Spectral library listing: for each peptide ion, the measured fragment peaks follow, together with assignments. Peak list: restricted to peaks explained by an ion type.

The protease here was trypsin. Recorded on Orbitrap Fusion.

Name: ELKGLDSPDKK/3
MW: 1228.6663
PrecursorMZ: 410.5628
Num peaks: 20
129.102 100 y1-H2O
129.594 11 y2-NH3++
130.086 21 y1-NH3
147.113 31 y1
215.139 13 a2
235.143 7 y4-H2O++
244.148 20 y4++
257.198 6 y2-H2O
275.208 32 y2
287.664 26 y5++
341.183 13 PDK internal
390.237 12 y3
404.559 9 p-H2O+++
414.236 9 KGLD internal
487.288 35 y4
523.325 19 b5-H2O
574.320 14 y5
638.352 28 b6-H2O
689.352 7 y6
743.399 6 b7
How sure: near certain, 99%

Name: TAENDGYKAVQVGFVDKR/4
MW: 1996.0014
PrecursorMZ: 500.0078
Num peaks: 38
173.092 39 b2
175.119 13 y1
201.087 10 AE internal
230.077 4 ND internal
259.158 5 y4++
303.214 67 y2
332.692 9 y5++
361.203 21 y6++
410.737 13 y7++
418.241 16 y3
427.266 8 KAVQ internal
465.761 6 y8-H2O++
466.255 12 y8-NH3++
474.764 5 y8++
489.609 10 y13+++
495.505 4 p-H2O++++
517.309 26 y4
524.300 5 y9++
527.952 5 y14+++
559.819 11 y10++
565.965 17 y15+++
589.280 5 b11++
608.979 41 y16+++
623.867 11 y11++
632.659 27 y17+++
647.352 5 y5-NH3
664.377 30 y5
705.391 4 y12++
721.399 100 y6
733.909 20 y13++
791.422 23 y14++
820.465 45 y7
839.931 7 y15-NH3++
848.442 23 y15++
931.494 6 y8-NH3
950.428 5 b9
1047.590 4 y9
1118.625 5 y10
How sure: near certain, 99%

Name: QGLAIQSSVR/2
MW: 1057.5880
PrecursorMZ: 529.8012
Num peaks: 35
157.133 4 LA-CO internal
158.092 3 a2
168.076 8 b2-H2O
169.060 2 b2-NH3
175.118 8 y1
185.127 3 LA internal
186.086 10 b2
242.149 3 IQ internal
274.186 2 y2
279.652 1 y5-H2O++
281.160 4 b3-H2O
282.144 17 b3-NH3
288.658 2 y5++
299.170 16 b3
345.199 3 y6++
352.197 6 b4-H2O
353.181 27 b4-NH3
361.219 4 y3
370.207 5 b4
448.250 25 y4
455.300 1 a5
465.280 3 b5-H2O
466.265 6 b5-NH3
483.290 1 b5
520.795 100 p-H2O++
558.296 4 y5-H2O
559.286 7 y5-NH3
576.309 59 y5
593.337 1 b6-H2O
671.376 1 y6-H2O
672.367 1 y6-NH3
689.393 33 y6
760.429 36 y7
873.513 12 y8
930.534 7 y9
How sure: near certain, 99%

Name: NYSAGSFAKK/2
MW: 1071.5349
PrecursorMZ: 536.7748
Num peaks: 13
129.102 46 y1-H2O
130.086 11 y1-NH3
136.075 29 immonium Y
147.112 35 y1
250.118 100 a2
261.085 5 b2-NH3
275.209 6 y2
278.114 37 b2
347.135 8 b3-H2O
528.264 15 p-NH3++
637.371 19 y6
708.407 35 y7
795.438 90 y8
How sure: near certain, 99%

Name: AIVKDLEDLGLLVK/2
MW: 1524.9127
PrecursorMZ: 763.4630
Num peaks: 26
129.102 100 y1-H2O
130.086 16 y1-NH3
147.112 33 y1
157.133 40 a2
185.128 55 b2
199.180 44 LL-CO internal
227.176 17 LL internal
228.172 32 y2-H2O
246.181 26 y2
284.198 20 b3
343.199 10 VKD internal
359.264 18 y3
527.320 19 b5
621.871 51 y11++
642.459 31 y6
671.406 68 y12++
884.470 28 b8
886.530 31 y8
999.612 22 y9
1036.557 15 b10-H2O
1054.584 24 b10
1114.643 84 y10
1167.669 29 b11
1242.742 33 y11
1280.734 14 b12
1379.823 11 b13
How sure: near certain, 99%

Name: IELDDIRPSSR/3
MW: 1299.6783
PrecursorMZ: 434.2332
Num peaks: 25
175.119 7 y1
201.123 4 LD-CO internal
215.139 27 a2
225.123 1 b2-H2O
229.118 2 LD internal
243.134 14 b2
270.191 1 IR internal
301.672 2 y5++
344.144 3 LDD internal
349.207 1 y6-H2O++
349.701 1 y6-NH3++
358.214 93 y6++
415.727 20 y7++
429.212 2 y4-NH3
446.235 15 y4
464.728 1 y8-NH3++
473.241 11 y8++
520.777 2 y9-H2O++
521.272 2 y9-NH3++
529.782 100 y9++
594.303 87 y10++
602.339 2 y5
698.391 2 y6-NH3
813.417 3 y7-NH3
928.443 5 y8-NH3
How sure: near certain, 99%